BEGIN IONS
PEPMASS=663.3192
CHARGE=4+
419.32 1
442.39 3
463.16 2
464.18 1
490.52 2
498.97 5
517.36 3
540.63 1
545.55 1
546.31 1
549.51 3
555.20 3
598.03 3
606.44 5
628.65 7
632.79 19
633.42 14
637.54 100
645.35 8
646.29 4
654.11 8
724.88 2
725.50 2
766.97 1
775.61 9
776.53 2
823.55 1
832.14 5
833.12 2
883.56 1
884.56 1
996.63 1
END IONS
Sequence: YIHLNELLTND[+57.0215]ESAFENLMGNR
ID confidence: outside chance
Lower-ranked matches: YIHLNELLTNDE[+57.0215]SAFENLMGNR, outside chance; YIHLNELLTNDESAFE[+57.0215]NLMGNR, outside chance; YIHLNELLTNDESAFENLM[+57.0215]GNR, outside chance
The fragments leave the site open.
Neutral mass: 2649.248 Da
Identified fragments, assuming the first: 442.39 -> b7++, 498.97 -> b8++, 549.51 -> b9++, 606.44 -> b10++

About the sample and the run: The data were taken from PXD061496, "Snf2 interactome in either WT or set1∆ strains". This one is from Saccharomyces cerevisiae. Experimental condition: material: Snf2-GFP affinity purification; extract: GFP nanobody pull-down, in-gel trypsin digest. The protease here was trypsin. Instrument: Orbitrap Fusion. Fragment tolerance: 0.5 m/z.